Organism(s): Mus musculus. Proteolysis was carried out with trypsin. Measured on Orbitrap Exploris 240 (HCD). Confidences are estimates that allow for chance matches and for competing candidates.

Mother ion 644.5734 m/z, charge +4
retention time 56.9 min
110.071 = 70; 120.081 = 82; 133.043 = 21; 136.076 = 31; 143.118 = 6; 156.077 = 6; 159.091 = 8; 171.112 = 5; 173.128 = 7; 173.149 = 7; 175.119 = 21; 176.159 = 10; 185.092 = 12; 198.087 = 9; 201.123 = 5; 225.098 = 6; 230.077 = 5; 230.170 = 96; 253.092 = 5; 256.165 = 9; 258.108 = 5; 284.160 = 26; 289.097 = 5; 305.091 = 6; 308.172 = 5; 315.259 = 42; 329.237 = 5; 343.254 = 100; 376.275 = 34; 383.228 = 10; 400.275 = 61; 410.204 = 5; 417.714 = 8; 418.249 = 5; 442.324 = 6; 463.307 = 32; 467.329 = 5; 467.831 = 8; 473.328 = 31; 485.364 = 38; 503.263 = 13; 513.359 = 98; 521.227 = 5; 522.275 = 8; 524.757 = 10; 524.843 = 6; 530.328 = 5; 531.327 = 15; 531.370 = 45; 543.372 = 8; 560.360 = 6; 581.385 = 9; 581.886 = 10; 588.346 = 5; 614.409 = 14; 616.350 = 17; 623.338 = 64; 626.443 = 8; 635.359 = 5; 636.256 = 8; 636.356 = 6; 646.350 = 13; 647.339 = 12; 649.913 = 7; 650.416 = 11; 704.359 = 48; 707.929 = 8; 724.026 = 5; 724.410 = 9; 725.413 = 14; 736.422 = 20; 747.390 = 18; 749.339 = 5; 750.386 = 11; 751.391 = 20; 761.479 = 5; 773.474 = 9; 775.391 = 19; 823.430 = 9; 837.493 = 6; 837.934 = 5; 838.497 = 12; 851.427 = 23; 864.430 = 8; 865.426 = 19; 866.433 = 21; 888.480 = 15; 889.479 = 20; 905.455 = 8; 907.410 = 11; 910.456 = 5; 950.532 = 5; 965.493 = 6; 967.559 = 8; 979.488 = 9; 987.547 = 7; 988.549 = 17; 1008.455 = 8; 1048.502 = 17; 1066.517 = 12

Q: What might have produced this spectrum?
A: (tmt)-LC(cam)GSGFQSIVSGC(cam)QEIC(cam)SK(tmt)
Confidence: 0.99
Runners-up: -

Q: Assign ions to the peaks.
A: 343.254 (b(1)), 230.170 (tag ion), 120.081 (F immonium), 623.338 (y(3)), 704.359 (b(5)), 315.259 (a(1)), 376.275 (y(1)), 463.307 (y(2)), 851.427 (b(6)), 133.043 (C(cam) immonium), 736.422 (y(4)), 1048.502 (b(8)-H2O), 1066.517 (b(8)), 647.339 (b(4)), 979.488 (b(7)), 823.430 (a(6)), 305.091 (internal C(cam)GS)
Looks chimeric with: (tmt)-EYLDNVQLGHILER [z=3] - 175.119 (y(1)), 522.275 (b(2)), 530.328 (y(4)), 635.359 (b(3)), 724.410 (y(6)), 750.386 (b(4)), 837.493 (y(7)), 864.430 (b(5))